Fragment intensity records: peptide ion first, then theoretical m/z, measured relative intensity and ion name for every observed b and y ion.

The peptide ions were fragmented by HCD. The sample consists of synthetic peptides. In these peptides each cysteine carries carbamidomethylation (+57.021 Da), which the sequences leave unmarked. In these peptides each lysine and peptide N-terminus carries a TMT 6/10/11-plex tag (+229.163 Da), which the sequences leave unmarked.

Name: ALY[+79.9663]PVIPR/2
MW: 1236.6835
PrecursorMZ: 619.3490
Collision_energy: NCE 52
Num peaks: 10
175.119 88 y1
272.172 89 y2
301.207 100 b1
385.256 10 y3
414.291 77 b2
484.324 1 y4
581.377 7 y5
657.321 39 b3
754.374 2 b4
853.442 2 b5

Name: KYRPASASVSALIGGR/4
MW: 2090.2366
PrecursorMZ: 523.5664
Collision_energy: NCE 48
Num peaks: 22
175.119 84 y1
232.140 8 y2
289.162 88 y3
294.218 10 b1++
375.749 7 b2++
387.910 4 b6+++
402.246 100 y4
411.589 7 b7+++
440.599 13 b8+++
453.800 10 b3++
502.326 2 b4++
515.330 50 y5
537.845 4 b5++
581.361 18 b6++
586.367 22 y6
616.879 18 b7++
660.395 50 b8++
673.399 33 y7
709.930 12 b9++
750.491 3 b2
753.446 12 b10++
772.468 4 y8

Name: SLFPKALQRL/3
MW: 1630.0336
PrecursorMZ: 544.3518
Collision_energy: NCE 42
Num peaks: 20
132.102 6 y1
288.203 10 y2
317.202 58 b1
416.262 13 y3
430.286 88 b2
479.324 2 y6++
516.336 100 b5++
527.850 40 y7++
529.346 9 y4
551.855 97 b6++
577.355 67 b3
600.383 12 y5
601.385 35 y8++
608.397 41 b7++
657.927 13 y9++
672.426 32 b8++
674.407 5 b4
957.641 1 y6
1054.693 16 y7
1201.762 3 y8